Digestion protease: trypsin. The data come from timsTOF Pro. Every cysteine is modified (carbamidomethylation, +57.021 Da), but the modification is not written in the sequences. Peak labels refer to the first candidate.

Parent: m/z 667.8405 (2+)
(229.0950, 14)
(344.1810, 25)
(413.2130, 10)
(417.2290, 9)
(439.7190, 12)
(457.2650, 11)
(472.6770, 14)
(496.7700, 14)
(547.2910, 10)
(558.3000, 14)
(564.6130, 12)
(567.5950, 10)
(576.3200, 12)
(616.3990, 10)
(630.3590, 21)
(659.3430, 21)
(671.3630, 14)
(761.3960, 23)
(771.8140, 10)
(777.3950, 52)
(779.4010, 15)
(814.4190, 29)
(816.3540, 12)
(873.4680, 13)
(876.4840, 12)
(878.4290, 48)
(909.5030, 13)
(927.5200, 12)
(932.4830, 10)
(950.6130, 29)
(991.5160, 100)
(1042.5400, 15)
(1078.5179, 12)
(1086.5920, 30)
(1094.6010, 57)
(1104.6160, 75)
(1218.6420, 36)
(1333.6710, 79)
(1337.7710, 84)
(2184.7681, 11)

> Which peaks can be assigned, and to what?
y6 = 630.3590 | y7 = 777.3950 | y8 = 878.4290 | y8++ = 439.7190 | y9 = 991.5160 | y10 = 1104.6160 | b3 = 344.1810 | b4 = 457.2650 | b9 = 932.4830 | y9-CH4SO = 927.5200 | y10-H2O = 1086.5920 | p-NH3++ = 659.3430

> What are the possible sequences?
TELLTM[Oxidation]GGIVER
Probability correct: 90%

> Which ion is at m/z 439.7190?
The peak at m/z 439.7190 is y8++: the last 8 residues (TMGGIVER), charge 2+.

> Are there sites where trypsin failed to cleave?
None.

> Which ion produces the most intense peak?
m/z 991.5160 = y9; the last 9 residues (LTMGGIVER), charge 1+.

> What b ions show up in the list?
b3, b4 and b9.